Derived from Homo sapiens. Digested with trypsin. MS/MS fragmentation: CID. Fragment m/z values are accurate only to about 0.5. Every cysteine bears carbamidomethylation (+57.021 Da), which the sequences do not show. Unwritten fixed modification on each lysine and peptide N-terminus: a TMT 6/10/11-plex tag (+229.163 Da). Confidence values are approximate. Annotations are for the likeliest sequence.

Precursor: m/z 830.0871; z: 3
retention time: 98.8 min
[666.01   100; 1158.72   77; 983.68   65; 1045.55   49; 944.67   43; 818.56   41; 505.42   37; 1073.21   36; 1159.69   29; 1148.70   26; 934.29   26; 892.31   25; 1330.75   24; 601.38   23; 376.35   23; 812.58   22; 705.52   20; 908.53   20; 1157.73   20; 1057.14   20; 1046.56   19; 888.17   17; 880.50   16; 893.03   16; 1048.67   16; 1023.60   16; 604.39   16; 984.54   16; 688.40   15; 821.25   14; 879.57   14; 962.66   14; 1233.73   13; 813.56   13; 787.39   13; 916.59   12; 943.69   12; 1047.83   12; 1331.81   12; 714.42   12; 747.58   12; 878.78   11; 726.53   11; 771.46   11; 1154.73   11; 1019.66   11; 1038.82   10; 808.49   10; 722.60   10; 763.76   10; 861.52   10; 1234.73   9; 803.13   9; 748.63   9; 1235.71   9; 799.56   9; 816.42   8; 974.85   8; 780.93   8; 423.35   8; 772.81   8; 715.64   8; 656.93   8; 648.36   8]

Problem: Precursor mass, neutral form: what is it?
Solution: 2487.239 Da; that is (m/z − 1.00728) times 3.

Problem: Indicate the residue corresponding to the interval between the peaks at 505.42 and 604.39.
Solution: A gap of 98.97 fits valine (V), residue mass 99.07.

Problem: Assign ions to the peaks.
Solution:
* 376.35 = y(1)
* 505.42 = y(2)
* 604.39 = y(3)
* 705.52 = y(4)
* 1019.66 = y(7)
* 648.36 = b(4)
* 747.58 = b(5)
* 861.52 = b(6)
* 1148.70 = b(8)
* 1057.14 = b(17)(2+)
* 726.53 = b(11)-H2O(2+)
* 983.68 = b(16)-H2O(2+)
* 944.67 = b(7)-H2O or y(6)-H2O
* 962.66 = y(6) or b(7)

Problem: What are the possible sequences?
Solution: AEAFVNTWSSM[+15.9949]GQETVEK
ID confidence: 0.99
Lower-ranked matches: none

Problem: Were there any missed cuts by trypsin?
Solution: Missed sites: 0.

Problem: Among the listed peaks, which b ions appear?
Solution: b4, b5, b6, b8 and b17.